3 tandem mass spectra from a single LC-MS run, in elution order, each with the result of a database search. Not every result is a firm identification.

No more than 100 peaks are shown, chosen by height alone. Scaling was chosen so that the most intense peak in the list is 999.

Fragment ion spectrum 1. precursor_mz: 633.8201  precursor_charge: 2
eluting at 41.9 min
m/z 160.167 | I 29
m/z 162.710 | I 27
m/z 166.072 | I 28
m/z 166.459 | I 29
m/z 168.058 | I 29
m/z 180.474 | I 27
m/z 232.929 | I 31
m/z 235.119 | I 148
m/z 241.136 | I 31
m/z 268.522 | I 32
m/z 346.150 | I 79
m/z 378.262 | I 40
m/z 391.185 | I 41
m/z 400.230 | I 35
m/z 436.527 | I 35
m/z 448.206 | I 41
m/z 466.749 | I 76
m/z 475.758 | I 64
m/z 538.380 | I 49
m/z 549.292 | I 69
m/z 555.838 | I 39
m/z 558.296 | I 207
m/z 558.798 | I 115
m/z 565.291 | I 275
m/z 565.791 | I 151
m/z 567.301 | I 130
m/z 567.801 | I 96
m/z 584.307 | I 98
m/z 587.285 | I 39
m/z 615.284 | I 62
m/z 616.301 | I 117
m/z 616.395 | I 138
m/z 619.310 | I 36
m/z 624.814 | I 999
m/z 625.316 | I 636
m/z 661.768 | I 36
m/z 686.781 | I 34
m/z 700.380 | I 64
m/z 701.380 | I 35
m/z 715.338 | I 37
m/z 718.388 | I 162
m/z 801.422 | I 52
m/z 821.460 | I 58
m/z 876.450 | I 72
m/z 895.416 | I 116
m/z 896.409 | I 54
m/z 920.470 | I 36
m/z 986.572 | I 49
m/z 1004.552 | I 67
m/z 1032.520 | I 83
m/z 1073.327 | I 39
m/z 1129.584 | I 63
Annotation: 235.119 = b2; 346.150 = b3-H2O; 391.185 = y3; 448.206 = y4; 558.296 = b10-H2O 2+; 558.798 = b10-H2O 2+ iso1; 565.291 = y10 2+; 565.791 = y10 2+ iso1; 567.301 = b10 2+; 567.801 = b10 2+ iso1; 624.814 = p-H2O 2+; 625.316 = p-H2O 2+ iso1; 700.380 = b6-H2O; 701.380 = b6-H2O iso1; 718.388 = b6; 801.422 = b7-H2O; 876.450 = b8; 1004.552 = b9; 1032.520 = y9
Top hit: HPEQLITGKED
Estimated confidence: confident, 98%
Matched intensity: 67%; Bond coverage: 7 of 10; Measured neutral mass: 1265.626 Da; Stretches of unproven order: E3-I6

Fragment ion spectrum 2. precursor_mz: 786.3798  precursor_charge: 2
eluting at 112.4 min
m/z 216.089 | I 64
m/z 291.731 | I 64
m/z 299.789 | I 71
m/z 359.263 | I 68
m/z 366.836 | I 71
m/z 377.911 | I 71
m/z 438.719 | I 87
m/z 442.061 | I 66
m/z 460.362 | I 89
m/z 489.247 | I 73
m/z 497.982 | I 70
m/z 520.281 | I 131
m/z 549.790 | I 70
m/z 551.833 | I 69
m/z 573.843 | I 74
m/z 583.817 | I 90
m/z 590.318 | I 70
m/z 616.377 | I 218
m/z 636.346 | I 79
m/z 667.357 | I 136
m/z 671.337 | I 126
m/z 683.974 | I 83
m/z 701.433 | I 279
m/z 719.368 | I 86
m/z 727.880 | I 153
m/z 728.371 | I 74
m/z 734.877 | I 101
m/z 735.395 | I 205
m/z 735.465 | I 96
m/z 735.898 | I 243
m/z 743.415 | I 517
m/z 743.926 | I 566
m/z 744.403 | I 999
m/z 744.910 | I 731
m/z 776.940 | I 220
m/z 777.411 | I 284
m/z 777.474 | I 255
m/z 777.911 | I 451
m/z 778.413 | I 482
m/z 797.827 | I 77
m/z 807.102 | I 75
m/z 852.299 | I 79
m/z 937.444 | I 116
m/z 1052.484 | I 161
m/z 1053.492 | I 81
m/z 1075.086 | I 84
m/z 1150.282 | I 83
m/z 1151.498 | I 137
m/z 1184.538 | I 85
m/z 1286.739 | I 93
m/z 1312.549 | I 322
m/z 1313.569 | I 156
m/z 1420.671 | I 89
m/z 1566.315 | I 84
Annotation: 520.281 = y4; 636.346 = b6; 937.444 = b8; 1052.484 = b9; 1053.492 = b9 iso1; 1151.498 = y9; 1312.549 = b11
Top hit: HGIITNWDDMEKI
Estimated confidence: fairly confident, 90%
Matched intensity: 11%; Bond coverage: 5 of 12; Measured neutral mass: 1570.745 Da; Stretches of unproven order: H1-I4, T5-N6, W7-D8, M10-E11, K12-I13

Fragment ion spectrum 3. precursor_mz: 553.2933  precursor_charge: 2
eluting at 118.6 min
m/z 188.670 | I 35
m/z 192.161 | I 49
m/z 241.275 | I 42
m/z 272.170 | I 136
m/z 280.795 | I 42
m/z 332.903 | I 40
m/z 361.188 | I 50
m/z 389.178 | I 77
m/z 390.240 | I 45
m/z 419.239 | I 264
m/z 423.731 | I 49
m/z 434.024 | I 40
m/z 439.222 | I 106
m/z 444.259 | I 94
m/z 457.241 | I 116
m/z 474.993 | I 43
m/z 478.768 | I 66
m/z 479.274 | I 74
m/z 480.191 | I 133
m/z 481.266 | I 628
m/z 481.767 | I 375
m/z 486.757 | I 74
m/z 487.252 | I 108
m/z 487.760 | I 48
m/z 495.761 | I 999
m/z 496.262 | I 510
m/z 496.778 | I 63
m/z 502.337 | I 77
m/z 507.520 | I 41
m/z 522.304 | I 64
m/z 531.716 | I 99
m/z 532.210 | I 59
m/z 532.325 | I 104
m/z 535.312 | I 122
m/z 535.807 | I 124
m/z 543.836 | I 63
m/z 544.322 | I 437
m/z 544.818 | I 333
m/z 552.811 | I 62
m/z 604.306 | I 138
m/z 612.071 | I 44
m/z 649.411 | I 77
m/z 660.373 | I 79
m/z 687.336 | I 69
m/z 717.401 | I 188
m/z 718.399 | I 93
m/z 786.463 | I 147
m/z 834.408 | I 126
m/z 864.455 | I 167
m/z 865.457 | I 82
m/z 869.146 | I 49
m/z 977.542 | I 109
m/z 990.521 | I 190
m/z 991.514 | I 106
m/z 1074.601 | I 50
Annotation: 272.170 = y2; 361.188 = a4; 389.178 = b4; 419.239 = y3; 481.266 = y8 2+; 481.767 = y8 2+ iso1; 486.757 = b9-H2O 2+; 487.252 = b9-NH3 2+; 495.761 = b9 2+; 496.262 = b9 2+ iso1; 532.325 = y4; 660.373 = y5; 687.336 = b7; 717.401 = y6; 718.399 = y6 iso1; 834.408 = b8; 864.455 = y7; 865.457 = y7 iso1; 990.521 = b9
Top hit: SGPFGQIFRP
Estimated confidence: tentative, 50%
Could also be: SGPFGQLFRP (tentative, 50%)
Measured neutral mass: 1104.572 Da

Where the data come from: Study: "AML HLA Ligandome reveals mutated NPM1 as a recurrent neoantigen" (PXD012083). Sample from Homo sapiens. The study profiles HLA class I and class II (HLA-DR) ligandomes of primary acute myeloid leukemia tumor samples and two AML cell lines to look for endogenous neoantigens from recurrent shared mutations such as NPM1. Thirteen patient PBMC samples were each measured three times with complementary acquisition methods on an Orbitrap Elite, and the cell lines were measured on a Fusion Lumos. Experimental condition: material: peripheral blood mononuclear cells; clinical group: acute myeloid leukemia; extract: HLA-bound peptides (immunoprecipitation). The analysis was done without digesting the sample with a protease. Fragment ions were generated by CID.